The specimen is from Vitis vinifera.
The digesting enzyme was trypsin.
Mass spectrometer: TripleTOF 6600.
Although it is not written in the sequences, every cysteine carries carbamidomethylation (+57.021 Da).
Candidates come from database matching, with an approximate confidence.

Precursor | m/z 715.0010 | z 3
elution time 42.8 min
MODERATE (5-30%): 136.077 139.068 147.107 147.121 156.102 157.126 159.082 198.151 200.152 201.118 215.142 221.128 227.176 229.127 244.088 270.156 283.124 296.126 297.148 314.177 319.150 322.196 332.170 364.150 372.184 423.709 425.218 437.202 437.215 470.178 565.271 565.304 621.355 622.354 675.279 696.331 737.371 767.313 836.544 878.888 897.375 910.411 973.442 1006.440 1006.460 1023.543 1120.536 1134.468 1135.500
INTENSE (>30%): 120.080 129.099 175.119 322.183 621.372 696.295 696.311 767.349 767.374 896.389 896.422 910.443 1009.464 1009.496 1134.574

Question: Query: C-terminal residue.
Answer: R, that is, arginine.

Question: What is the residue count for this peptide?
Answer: Residues: 18.

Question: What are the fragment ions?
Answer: 175.119 = y1 | 322.183 = y2 | 437.215 = y3 | 565.271 = y4 | 696.311 = y5 | 767.349 = y6 | 896.389 = y7 | 1009.464 = y8 | 229.127 = b2 | 1006.460 = b9 | 1134.468 = b10 | 1120.536 = y9-17 | 1006.440 = y17-18^2+ | 201.118 = a2 | 120.080 = Imm-F

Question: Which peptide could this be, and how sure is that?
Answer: LDIKDCSSSQLEAMQDFR (confident)

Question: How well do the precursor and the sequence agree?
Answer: By calculation the m/z is 714.9980, which means an error of +4.2 ppm.

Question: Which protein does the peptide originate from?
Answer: Pectin acetylesterase (VitviT2T_002867, A0ABY9BK45), residues 333 to 350; number of other genes with the same peptide: 1.